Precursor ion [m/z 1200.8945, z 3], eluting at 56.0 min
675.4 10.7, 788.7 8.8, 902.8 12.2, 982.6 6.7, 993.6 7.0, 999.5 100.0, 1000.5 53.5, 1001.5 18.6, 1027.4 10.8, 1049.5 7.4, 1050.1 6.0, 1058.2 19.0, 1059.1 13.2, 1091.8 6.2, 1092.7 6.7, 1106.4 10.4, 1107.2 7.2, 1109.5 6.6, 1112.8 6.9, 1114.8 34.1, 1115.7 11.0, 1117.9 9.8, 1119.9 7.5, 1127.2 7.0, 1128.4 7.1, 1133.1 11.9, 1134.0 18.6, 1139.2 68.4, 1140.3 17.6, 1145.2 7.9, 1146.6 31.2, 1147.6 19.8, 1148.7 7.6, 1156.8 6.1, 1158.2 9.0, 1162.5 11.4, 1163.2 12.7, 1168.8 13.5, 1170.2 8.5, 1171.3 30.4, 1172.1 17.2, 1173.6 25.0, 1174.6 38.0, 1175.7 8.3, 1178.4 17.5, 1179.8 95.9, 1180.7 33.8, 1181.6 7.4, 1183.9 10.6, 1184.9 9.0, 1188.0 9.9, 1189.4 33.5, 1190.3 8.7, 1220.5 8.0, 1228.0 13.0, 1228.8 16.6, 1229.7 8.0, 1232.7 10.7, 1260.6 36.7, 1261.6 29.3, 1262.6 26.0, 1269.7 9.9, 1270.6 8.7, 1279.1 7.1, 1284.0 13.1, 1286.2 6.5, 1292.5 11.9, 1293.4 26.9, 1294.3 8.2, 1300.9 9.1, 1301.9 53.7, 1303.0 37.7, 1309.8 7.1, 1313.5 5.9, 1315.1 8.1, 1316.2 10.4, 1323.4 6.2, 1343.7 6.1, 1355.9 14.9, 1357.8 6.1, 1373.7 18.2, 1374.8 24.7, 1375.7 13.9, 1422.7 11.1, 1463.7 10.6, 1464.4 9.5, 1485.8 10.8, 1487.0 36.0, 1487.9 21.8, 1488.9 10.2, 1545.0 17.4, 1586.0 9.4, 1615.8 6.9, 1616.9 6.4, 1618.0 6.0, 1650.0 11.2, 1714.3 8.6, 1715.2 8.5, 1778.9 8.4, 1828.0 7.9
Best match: ADAQQN[Deamidated]KFNKDQQSAFYEILNM[Oxidation]PNLNEEQR - tentative / ADAQ[Deamidated]QNKFNKDQQSAFYEILNM[Oxidation]PNLNEEQR - speculative / ADAQQ[Deamidated]NKFNKDQQSAFYEILNM[Oxidation]PNLNEEQR - speculative / ADAQQNKFN[Deamidated]KDQQSAFYEILNM[Oxidation]PNLNEEQR - speculative
Organism: Staphylococcus aureus
Measured neutral mass: 3599.662 Da
Explained peaks (first sequence):
y5	675.4
y8-NH3	982.6
b17++	993.6
y8	999.5
y8 M+1	1000.5
b18++	1058.2
b19++	1114.8
y28+++	1139.2
y9 or b10	1146.6
b20++	1171.3
y10	1260.6
y21++	1292.5
b22++	1301.9
y11	1373.7
y23++	1422.7
b25++	1463.7
y24++	1487.0
y13	1615.8
y13 M+1	1616.9
b28++	1650.0
y14	1778.9

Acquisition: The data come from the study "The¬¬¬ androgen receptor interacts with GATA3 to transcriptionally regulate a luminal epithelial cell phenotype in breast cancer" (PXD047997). The material is from Homo sapiens. Cells formaldehyde cross-linked, chromatin sonicated, immunoprecipitated with AR antibody (or IgG control) on magnetic beads, on-bead tryptic digestion; nano-LC-MS/MS on LTQ Orbitrap Velos; Proteome Discoverer with Mascot/SEQUEST. Peptides were generated by digestion with trypsin. Data were collected with CID fragmentation on LTQ Orbitrap Velos. Fragments were measured at unit resolution, so match them within 0.5 m/z.